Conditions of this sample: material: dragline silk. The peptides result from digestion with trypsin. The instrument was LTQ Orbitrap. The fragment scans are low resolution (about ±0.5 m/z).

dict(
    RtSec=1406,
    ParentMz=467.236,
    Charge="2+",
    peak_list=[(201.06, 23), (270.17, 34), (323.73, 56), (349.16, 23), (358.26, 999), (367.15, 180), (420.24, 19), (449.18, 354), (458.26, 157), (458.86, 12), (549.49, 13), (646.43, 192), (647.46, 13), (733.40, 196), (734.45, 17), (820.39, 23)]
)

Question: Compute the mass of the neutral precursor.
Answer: Subtract 1.00728 from the m/z and multiply the result by 2: 932.457 Da.

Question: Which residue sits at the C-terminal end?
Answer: Arginine, R.

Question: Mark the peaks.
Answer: {"349.16": "y3 +SSR", "420.24": "y4 +A", "646.43": "y6 +PE", "323.73": "y6 2+", "733.40": "y7 +S", "820.39": "y8 +S", "201.06": "b2 +LS", "358.26": "y7-H2O 2+", "270.17": "b3-H2O", "367.15": "y7 2+ or b4-H2O", "458.26": "parent-H2O 2+", "647.46": "y6 iso1", "734.45": "y7 iso1"}

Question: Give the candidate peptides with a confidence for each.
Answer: LSSPEASSR - high, 99%

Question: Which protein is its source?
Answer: Major ampullate spidroin 1A variant 1 (MaSp1A1, A0A8X6QZS4), residues 2589 to 2597 (shared; other genes: 12).

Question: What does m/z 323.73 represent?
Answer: The annotation at m/z 323.73 is y6 2+, which stands for the last 6 residues (PEASSR), charge 2+.

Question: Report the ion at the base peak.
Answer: m/z 358.26 is labelled y7-H2O 2+, which refers to the last 7 residues (SPEASSR), charge 2+ after loss of water.